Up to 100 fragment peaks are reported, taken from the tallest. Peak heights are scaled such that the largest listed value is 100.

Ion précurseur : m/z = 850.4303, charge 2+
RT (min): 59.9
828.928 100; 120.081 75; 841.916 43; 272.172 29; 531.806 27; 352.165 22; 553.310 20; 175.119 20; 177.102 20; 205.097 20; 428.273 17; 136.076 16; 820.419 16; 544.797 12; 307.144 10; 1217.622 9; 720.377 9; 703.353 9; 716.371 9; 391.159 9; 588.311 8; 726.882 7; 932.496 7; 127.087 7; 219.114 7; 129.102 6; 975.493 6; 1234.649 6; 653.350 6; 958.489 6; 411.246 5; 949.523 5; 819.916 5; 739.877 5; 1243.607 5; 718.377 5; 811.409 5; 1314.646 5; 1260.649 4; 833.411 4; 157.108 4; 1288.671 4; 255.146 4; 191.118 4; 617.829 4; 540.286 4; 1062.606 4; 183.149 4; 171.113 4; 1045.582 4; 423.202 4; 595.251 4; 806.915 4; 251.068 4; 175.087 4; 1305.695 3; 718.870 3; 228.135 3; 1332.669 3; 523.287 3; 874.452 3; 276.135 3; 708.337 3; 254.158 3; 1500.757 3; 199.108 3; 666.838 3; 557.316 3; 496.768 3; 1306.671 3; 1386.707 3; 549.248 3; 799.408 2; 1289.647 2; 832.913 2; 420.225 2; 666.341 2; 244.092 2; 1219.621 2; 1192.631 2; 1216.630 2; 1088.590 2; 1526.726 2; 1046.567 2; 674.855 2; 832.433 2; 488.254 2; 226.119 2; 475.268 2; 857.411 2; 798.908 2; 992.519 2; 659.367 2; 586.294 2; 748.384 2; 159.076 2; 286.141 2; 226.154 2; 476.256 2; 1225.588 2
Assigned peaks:
120.081 → imm. F
841.916 → parent-NH3(2+)
272.172 → y2
352.165 → b3
553.310 → y8(2+)
175.119 → y1
177.102 → a2
205.097 → b2
428.273 → y3
136.076 → imm. Y
544.797 → y8-NH3(2+)
720.377 → y5
703.353 → y5-NH3
391.159 → int FAGD
219.114 → int FA
975.493 → y7-NH3
411.246 → y3-NH3
739.877 → y12-NH3(2+)
157.108 → y1-H2O
255.146 → y2-NH3
191.118 → int FA-CO
540.286 → y4-NH3
423.202 → b4
595.251 → b6
874.452 → y6-NH3
276.135 → int FAG
708.337 → b7
666.838 → y11-NH3(2+)+i
557.316 → y4
496.768 → y7(2+)
666.341 → y11-NH3(2+)
244.092 → int AGD
1088.590 → y8-NH3
674.855 → y11(2+)
488.254 → y7-NH3(2+)
992.519 → y7
748.384 → y12(2+)
286.141 → int GDI
Candidate: GFFAGDITK(+43.01)YERPR - moderate; alternatively (+43.01)-GFFAGDITKYERPR - very weak
Same sequence; the site is what is uncertain.
Taxon: Salpingoeca rosetta

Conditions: Digestion protease: trypsin.